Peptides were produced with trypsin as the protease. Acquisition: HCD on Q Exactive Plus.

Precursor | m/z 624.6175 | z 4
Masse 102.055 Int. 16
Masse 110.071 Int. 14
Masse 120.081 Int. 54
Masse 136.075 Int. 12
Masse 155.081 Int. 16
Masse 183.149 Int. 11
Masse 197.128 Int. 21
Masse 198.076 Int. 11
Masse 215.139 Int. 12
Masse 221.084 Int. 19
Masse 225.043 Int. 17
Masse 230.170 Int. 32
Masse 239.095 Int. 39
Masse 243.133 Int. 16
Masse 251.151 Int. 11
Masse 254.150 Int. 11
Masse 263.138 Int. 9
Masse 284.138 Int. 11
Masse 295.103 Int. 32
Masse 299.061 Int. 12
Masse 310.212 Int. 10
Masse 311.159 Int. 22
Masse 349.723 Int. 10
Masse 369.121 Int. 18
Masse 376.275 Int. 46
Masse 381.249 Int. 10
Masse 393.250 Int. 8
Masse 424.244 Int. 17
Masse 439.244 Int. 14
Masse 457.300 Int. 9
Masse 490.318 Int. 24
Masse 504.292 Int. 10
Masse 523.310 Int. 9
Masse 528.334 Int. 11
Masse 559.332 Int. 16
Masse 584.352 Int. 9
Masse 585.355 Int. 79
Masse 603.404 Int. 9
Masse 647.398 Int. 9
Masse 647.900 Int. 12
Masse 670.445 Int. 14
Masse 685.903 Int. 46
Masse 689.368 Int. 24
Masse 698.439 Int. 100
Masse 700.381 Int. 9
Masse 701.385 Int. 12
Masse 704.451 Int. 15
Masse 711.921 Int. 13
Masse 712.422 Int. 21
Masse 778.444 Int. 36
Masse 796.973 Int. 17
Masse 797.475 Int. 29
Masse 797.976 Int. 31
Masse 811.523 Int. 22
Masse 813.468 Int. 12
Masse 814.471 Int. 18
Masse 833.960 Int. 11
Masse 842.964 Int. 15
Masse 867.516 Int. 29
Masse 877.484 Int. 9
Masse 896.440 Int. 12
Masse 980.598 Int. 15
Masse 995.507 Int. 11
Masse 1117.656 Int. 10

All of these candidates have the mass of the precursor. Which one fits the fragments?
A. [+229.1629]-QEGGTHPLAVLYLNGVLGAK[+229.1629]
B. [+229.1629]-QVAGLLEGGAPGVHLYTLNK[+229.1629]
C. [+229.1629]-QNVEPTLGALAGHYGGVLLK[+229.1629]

Option: B; peptide: [+229.1629]-QVAGLLEGGAPGVHLYTLNK[+229.1629].

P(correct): 99%
Interpreted peaks: y1+ = 376.28 | y2+ = 490.32 | y3+ = 603.40 | y4+ = 704.45 | y5+ = 867.52 | y6+ = 980.60 | y7+ = 1117.66 | y7++ = 559.33 | y10++ = 685.90 | y13++ = 778.44 | y14++ = 842.96 | b2+ = 457.30 | b3+ = 528.33 | b4+ = 585.36 | b5+ = 698.44 | b6+ = 811.52 | y11-H2O++ = 712.42 | y14-H2O++ = 833.96 | a5+ = 670.45 | int(PG) = 155.08 | int(TL-H2O) = 197.13 | int(TL) = 215.14 | int(LE) = 243.13 | int(HL) = 251.15 | int(PGV) = 254.15 | int(PGVHL) = 504.29 | E immonium = 102.06 | H immonium = 110.07 | Y immonium = 136.08 | tag ion = 230.17